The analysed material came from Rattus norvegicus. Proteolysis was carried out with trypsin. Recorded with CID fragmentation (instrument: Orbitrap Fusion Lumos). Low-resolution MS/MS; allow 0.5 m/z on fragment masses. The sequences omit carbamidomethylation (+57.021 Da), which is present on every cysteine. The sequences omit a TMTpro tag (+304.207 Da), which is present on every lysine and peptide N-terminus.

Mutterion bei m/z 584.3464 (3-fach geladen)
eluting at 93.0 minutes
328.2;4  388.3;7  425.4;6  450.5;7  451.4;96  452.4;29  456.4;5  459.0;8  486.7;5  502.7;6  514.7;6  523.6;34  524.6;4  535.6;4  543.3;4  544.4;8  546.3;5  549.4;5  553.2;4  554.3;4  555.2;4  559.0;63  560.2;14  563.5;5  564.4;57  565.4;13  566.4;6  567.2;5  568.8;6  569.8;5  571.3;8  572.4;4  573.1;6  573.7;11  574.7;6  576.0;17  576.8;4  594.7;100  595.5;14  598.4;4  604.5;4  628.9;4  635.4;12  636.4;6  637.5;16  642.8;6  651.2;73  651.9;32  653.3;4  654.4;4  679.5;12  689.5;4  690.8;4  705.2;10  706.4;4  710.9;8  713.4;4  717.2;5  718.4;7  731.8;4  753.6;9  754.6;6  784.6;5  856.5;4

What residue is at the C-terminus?
K, that is, lysine.

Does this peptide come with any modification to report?
No modifications to list.

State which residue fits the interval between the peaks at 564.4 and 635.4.
The difference is 71.0, which corresponds to alanine (A), residue mass 71.0.

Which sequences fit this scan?
- AITYYEAALK - near certain, 99%

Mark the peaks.
451.4 [y1 +K], 564.4 [y2 +L], 635.4 [y3 +A], 753.6 [b4], 459.0 [b5++ +Y], 523.6 [b6++ +E], 559.0 [b7++ +A], 594.7 [b8++ +A], 651.2 [b9++ +L], 679.5 [y9-H2O++], 452.4 [y1 isotope], 565.4 [y2 isotope], 636.4 [y3 isotope]